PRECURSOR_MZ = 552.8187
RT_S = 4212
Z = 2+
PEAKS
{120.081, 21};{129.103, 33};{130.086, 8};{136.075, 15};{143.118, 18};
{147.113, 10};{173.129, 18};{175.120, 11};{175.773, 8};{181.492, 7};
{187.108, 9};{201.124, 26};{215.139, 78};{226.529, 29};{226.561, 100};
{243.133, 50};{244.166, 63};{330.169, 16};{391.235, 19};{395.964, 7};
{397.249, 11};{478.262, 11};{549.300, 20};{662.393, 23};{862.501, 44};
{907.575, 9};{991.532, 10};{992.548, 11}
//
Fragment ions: 147.113 y1 +K | 244.166 y2 +P | 391.235 y3 +F | 478.262 y4 +S | 549.300 y5 +A | 662.393 y6 +L | 862.501 y8 +SL | 991.532 y9 +E | 243.133 b2 +IE | 330.169 b3 +S | 129.103 y1-H2O | 130.086 y1-NH3 | 215.139 a2 | 173.129 SL-CO internal | 201.124 SL internal | 120.081 imm(F)
Candidates, best first:
#1 IESLLASFPK | very high
Molecular formula: C52H85N11O15
Calculated monoisotopic mass: 1103.6227 Da
Mass error: +0.2 ppm
Intensity explained: 66%
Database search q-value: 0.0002
Residues the ladder does not order: none

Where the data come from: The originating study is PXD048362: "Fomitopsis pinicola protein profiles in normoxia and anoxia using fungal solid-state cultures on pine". The sample was taken from Fomitopsis pinicola. Proteins were subjected to digestion with trypsin. Analysis was carried out on Orbitrap Exploris 480.